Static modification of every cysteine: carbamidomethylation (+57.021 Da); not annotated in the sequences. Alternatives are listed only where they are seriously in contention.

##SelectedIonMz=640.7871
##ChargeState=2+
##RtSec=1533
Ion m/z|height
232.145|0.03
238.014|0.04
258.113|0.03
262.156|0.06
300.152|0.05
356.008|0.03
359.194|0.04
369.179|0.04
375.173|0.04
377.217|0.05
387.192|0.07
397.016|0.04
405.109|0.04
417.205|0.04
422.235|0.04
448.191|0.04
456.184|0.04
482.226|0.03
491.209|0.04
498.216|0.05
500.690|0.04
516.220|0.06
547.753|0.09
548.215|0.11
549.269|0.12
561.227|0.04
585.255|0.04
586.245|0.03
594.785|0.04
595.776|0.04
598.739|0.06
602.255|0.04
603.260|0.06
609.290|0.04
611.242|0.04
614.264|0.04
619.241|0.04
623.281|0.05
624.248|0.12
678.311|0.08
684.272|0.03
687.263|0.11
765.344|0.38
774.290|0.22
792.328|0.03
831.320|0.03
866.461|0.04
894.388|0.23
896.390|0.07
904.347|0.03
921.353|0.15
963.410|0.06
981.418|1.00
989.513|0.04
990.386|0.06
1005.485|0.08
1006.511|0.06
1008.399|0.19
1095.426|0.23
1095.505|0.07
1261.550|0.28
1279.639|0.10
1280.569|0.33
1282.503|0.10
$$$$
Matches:
1. N(+0.98)ALSESEGDMVK, 99%
PTMs: deamidation on N1
Calculated monoisotopic mass: 1279.5602 Da
Error: -0.4 ppm
Intensity explained: 48%
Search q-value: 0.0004
Residues whose order the peaks leave open: N1-A2, G8-D9, M10-K12
Interpreted peaks: 377.217 y3 | 549.269 y5 | 678.311 y6 | 765.344 y7 | 894.388 y8 | 981.418 y9 | 491.209 y9++ | 547.753 y10++ | 300.152 b3 | 387.192 b4 | 516.220 b5 | 603.260 b6 | 904.347 b9 | 963.410 y9-H2O | 369.179 b4-H2O | 498.216 b5-H2O | 585.255 b6-H2O | 586.245 b6-NH3 | 359.194 a4 | 1280.569 p

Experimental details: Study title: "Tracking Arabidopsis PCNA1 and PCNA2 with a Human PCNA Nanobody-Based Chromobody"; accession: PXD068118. The sample is from Arabidopsis thaliana. Sample conditions: material: flower buds; genotype: pPCNA1-PCNA1-TagRFP expressing; treatment: pull-down with RFP-Trap; extract: formaldehyde cross-linked RFP-Trap immunoprecipitate. Enzyme used for proteolysis: trypsin. The experiment used timsTOF Pro 2 as its mass spectrometer.